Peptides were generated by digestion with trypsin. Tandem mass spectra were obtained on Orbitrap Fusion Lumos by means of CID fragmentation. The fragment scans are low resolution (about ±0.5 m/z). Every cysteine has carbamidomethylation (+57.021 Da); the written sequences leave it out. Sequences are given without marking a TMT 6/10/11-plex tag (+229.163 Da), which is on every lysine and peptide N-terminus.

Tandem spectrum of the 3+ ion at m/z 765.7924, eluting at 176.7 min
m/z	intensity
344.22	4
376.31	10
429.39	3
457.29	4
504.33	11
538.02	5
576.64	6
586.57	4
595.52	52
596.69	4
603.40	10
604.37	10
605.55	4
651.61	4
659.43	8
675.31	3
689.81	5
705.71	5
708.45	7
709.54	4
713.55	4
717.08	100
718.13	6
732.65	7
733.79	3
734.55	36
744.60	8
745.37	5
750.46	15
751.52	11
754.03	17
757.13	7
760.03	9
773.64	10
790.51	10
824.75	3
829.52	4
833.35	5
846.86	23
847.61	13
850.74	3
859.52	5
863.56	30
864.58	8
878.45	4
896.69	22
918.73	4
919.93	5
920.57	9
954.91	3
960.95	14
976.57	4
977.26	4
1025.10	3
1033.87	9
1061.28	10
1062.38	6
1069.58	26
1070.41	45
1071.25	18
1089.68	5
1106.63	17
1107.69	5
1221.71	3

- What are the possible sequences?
  NIFLKDQDIFVQK (confidence 99%)

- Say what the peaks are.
  b1 = 344.22, y1 = 376.31, a2 = 429.39, b2 = 457.29, y2 = 504.33, b5^2 = 538.02, b6^2 = 595.52, y3 = 603.40, b7^2 = 659.43, b8^2 = 717.08, y4 = 750.46, prec-H2O^3 = 760.03, b9^2 = 773.64, b10^2 or y10^2 = 846.86, y5 = 863.56, y5 13C = 864.58, b11^2 = 896.69, b12^2 = 960.95, y12^2 = 976.57, y7 = 1106.63, y7 13C = 1107.69, y8 = 1221.71

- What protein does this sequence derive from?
  Biliverdin reductase A (Blvra, P46844), residues 248 to 260.